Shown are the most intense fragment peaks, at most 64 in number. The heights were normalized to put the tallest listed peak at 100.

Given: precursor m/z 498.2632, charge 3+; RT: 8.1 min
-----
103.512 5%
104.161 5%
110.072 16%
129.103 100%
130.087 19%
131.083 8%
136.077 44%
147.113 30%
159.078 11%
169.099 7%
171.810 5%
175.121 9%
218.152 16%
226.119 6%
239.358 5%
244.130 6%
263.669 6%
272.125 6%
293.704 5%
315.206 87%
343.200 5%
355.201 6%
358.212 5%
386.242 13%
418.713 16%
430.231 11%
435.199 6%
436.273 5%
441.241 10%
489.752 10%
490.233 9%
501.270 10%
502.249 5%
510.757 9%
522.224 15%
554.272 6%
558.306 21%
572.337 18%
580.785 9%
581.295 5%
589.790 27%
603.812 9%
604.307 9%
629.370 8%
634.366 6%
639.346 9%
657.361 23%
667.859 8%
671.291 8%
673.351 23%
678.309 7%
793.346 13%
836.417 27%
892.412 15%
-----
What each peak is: 129.103 is y1-H2O, 130.087 is y1-NH3, 131.083 is a2, 136.077 is Y immonium, 147.113 is y1, 159.078 is b2, 169.099 is int PA, 218.152 is y2, 244.130 is int DK, 272.125 is int VDG, 315.206 is y3, 343.200 is int KVD, 386.242 is b4, 418.713 is y7 2+, 430.231 is y4, 501.270 is b5, 522.224 is int YDKD, 554.272 is y10 2+, 580.785 is b11-H2O 2+, 589.790 is b11 2+, 603.812 is y11 2+, 604.307 is y11 2+ iso1, 639.346 is b7-H2O, 657.361 is b7, 667.859 is y12 2+, 673.351 is y6, 836.417 is y7
Top hit: GTKVDGVYDKDPAK
Match confidence: 0.99
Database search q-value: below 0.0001
Protein: Uridylate kinase (pyrH, A0A4P6HH07)
Observed mass: 1491.768 Da

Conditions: Sample conditions: material: cells; genotype: wild type; treatment: electron donor: ethanol; dose: 20 mM; medium: sulfate basal medium with cobalt and vitamin B12; time: mid-exponential phase. The enzyme used for digestion was trypsin. MS/MS on Orbitrap Exploris 480, fragmentation by HCD.